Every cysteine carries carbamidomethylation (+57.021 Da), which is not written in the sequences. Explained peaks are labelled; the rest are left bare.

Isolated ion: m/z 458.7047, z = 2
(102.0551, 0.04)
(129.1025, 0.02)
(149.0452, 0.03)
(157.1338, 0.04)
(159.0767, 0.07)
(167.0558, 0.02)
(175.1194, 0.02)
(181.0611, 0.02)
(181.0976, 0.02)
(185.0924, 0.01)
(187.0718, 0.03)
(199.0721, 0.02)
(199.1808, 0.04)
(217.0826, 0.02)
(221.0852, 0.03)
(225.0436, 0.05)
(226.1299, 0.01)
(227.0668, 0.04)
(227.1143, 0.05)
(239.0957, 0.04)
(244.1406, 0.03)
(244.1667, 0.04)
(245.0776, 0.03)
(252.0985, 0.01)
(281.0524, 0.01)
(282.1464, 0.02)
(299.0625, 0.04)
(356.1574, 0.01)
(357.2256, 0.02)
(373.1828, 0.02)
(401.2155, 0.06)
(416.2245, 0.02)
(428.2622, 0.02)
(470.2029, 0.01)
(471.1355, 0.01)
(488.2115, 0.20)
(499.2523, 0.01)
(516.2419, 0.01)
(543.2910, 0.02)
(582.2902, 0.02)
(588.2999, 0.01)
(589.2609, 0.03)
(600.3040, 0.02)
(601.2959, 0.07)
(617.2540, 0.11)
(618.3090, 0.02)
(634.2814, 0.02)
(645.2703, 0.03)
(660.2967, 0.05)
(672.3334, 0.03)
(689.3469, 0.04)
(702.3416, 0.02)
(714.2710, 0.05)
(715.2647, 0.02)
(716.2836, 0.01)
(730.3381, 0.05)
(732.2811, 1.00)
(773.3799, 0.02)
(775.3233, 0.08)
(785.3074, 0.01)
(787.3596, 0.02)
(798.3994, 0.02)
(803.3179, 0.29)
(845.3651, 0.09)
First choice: no peptide assigned

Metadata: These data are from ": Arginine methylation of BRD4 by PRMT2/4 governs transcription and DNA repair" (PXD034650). The sample was obtained from Homo sapiens. Experimental condition: strain: HEK293T; material: Myc-BRD4 immunoprecipitate gel band; genotype: overexpression of Myc-BRD4. Digested with trypsin. Acquisition: HCD on Orbitrap Fusion Lumos.